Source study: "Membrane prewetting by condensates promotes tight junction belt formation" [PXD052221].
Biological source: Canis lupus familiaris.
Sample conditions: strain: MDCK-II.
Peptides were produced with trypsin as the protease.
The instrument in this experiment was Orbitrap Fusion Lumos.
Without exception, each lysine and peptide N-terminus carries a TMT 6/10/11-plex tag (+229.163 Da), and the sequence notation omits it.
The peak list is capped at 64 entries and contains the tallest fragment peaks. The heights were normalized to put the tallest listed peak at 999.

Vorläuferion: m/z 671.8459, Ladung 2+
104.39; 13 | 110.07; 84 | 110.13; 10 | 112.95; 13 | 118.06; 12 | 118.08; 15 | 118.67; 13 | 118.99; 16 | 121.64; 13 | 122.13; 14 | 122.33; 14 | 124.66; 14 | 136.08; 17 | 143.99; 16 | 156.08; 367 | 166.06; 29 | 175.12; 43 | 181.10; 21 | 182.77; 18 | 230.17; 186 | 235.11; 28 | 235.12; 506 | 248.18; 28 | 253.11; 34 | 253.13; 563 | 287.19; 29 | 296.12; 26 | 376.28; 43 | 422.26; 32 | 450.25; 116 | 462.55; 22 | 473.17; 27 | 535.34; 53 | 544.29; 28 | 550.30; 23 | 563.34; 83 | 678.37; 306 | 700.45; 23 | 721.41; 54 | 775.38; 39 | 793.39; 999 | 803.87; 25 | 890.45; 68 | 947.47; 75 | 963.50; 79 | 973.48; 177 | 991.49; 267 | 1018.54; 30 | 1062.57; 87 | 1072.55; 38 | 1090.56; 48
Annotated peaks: y1 156.08 | y2 253.13 | y5 550.30 | b1 287.19 | b2 450.25 | b3 563.34 | b4 678.37 | b5 793.39 | b6 890.45 | b7 991.49 | b8 1090.56 | y2-18 235.12 | b5-18 775.38 | b7-18 973.48 | b8-18 1072.55 | a2 422.26 | a3 535.34 | a7 963.50 | a8 1062.57 | immonium H 110.07 | immonium Y 136.08 | cleaved tag 230.17
Ranked matches: {"GYLDDPTVPH": 0.99}
Elemental formula: C58[13C]4H92N13[15N]O19 | Calculated monoisotopic mass: 1341.6768 Da | Precursor mass error: +0.4 ppm | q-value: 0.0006 | Peptide ends: one end was not made by the enzyme | Order not shown by the fragments: none